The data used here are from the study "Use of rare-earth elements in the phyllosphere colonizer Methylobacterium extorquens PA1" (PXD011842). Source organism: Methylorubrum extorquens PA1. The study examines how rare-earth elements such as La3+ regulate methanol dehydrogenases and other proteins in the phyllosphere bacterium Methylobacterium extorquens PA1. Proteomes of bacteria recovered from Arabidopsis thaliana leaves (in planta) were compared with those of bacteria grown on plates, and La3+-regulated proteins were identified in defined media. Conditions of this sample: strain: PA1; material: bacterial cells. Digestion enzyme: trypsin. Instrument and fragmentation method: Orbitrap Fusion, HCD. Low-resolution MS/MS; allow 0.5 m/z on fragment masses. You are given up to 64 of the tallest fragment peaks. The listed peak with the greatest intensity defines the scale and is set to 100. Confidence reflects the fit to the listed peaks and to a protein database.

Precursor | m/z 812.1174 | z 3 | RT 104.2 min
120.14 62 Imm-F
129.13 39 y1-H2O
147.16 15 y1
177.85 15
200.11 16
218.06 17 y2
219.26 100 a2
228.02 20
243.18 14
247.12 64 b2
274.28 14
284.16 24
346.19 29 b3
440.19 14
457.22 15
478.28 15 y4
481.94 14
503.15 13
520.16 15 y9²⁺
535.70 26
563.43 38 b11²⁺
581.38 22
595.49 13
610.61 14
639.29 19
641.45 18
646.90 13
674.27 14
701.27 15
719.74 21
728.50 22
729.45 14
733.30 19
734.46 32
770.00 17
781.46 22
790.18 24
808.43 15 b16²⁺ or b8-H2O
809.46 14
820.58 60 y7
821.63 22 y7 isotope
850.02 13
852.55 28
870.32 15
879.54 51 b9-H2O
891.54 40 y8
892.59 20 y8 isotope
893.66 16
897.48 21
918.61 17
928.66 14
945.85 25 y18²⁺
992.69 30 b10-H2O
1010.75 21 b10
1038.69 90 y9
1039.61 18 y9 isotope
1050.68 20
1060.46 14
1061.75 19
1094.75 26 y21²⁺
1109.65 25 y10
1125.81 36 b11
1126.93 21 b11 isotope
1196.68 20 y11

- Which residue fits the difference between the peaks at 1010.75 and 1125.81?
  Measured gap 115.06 versus residue mass 115.03: a match to aspartate (D).

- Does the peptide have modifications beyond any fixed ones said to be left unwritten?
  No, nothing to report.

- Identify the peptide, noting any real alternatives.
  FVVAKPPSAIDLSAFANLDFLAK
Match confidence: 99%

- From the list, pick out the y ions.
  y1, y2, y4, y7, y8, y9, y10, y11, y18 and y21.